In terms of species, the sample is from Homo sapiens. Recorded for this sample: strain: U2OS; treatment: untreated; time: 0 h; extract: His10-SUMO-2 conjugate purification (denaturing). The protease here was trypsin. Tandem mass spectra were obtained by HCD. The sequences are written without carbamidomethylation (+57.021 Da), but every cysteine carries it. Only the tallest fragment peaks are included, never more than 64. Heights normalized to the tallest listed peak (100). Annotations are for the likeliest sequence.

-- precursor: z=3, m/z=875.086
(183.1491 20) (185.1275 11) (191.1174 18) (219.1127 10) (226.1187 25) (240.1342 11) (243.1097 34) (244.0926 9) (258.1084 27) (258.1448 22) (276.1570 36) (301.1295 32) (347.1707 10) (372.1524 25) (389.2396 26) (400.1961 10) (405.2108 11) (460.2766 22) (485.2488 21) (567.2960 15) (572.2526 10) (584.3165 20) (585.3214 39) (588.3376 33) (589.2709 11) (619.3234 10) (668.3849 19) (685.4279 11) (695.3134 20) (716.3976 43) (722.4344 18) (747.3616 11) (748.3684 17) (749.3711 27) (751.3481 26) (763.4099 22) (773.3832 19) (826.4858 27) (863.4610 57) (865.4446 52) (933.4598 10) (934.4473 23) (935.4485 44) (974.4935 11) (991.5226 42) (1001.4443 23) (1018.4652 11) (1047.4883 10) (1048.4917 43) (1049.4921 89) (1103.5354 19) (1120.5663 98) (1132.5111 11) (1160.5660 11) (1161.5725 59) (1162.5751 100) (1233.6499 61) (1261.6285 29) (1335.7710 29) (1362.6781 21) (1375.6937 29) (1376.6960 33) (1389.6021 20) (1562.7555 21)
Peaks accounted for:
m/z 276.1570: y2 +EK
m/z 389.2396: y3 +I
m/z 460.2766: y4 +A
m/z 588.3376: y5 +Q
m/z 716.3976: y6 +Q
m/z 863.4610: y7 +F
m/z 991.5226: y8 +Q
m/z 1120.5663: y9 +E
m/z 1233.6499: y10 +I
m/z 1362.6781: y11 +E
m/z 219.1127: b2 +AF
m/z 347.1707: b3 +Q
m/z 589.2709: b5 +NQ
m/z 1018.4652: b9
m/z 1132.5111: b10 +N
m/z 1389.6021: b12 +QE
m/z 258.1448: y2-H2O
m/z 974.4935: y8-NH3
m/z 1103.5354: y9-NH3
m/z 572.2526: b5-NH3
m/z 1001.4443: b9-NH3
m/z 191.1174: a2
m/z 372.1524: internal NQE
Match: AFQNQENSVNQEIEQFQQAIEK as its M+1 isotope, probable
PTMs: none; Source protein: Structural maintenance of chromosomes protein 6 (SMC6, Q96SB8); Residues: 419-440; Species: Homo sapiens; Residues the ladder does not order: A1-F2, N4-Q5, E6-V9, E21-K22